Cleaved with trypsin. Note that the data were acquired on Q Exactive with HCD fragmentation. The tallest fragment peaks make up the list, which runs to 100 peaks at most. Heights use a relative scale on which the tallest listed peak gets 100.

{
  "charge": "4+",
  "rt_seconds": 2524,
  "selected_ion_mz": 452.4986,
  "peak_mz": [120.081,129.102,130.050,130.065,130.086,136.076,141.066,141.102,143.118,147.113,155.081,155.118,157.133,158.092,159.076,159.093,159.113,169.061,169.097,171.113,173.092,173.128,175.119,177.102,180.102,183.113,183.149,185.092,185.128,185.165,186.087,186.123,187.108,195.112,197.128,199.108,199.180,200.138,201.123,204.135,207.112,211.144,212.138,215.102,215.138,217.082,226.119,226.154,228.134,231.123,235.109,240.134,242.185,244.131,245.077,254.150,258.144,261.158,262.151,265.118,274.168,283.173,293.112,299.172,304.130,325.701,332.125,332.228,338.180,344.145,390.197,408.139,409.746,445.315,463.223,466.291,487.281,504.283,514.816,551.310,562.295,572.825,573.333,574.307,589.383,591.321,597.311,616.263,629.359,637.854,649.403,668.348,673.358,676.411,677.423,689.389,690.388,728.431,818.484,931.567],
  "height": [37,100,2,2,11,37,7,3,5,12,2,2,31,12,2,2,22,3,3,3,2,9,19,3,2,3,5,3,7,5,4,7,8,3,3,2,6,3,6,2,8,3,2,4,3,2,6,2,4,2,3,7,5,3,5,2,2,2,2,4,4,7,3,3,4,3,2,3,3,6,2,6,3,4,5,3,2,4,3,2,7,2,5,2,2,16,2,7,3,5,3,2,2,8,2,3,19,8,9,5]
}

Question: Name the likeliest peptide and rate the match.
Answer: ALNAYEDVLKVSNSRK (99%)

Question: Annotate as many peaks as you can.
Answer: 129.102: y1-H2O, 136.076: imm(Y), 157.133: a2, 690.388: y6, 591.321: y5, 147.113: y1, 130.086: y1-NH3, 818.484: y7, 185.128: b2, 408.139: internal YED, 344.145: internal EDV, 931.567: y8, 573.333: y10^2+, 637.854: y11^2+, 504.283: y4, 409.746: y7^2+, 299.172: b3, 466.291: y8^2+, 244.131: y4-NH3^2+, 673.358: y6-NH3